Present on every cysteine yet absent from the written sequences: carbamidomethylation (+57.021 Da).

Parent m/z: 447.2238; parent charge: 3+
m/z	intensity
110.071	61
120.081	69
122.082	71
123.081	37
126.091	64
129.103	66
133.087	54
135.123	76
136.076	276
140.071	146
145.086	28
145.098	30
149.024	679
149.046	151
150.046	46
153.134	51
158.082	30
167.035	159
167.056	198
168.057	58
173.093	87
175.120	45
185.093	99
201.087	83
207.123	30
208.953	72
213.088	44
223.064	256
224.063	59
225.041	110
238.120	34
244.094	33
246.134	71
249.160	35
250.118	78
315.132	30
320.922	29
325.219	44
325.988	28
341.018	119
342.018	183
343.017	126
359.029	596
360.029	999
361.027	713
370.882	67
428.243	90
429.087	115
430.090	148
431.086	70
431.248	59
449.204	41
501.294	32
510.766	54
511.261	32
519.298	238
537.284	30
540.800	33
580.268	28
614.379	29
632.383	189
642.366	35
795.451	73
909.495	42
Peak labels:
- 153.134: y1
- 325.219: y3
- 519.298: y5
- 632.383: y6
- 795.451: y7
- 909.495: y8
- 135.123: y1-H2O
- 501.294: y5-H2O
- 614.379: y6-H2O
- 510.766: y9-H2O^2+
- 511.261: y9-NH3^2+
- 213.088: b2-H2O
- 110.071: immonium H
- 136.076: immonium Y
Interpretation: ETAENYLGHTAK[+6.0201] (90%)
Explained intensity: 16% | Species: Mus musculus | Stretches of unproven order: E1-E4, G8-H9, T10-A11

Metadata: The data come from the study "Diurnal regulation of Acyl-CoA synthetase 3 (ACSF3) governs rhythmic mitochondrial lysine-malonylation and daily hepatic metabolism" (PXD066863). Material from Mus musculus was analysed. Sample details: material: liver; genotype: Acsf3 knockdown (sh-Acsf3); time: 21 hour; extract: anti-malonyl-lysine antibody enrichment; spike-in: heavy SILAC liver reference mix. For digestion, trypsin was used. Precursors were fragmented using HCD; instrument: Orbitrap Exploris 480.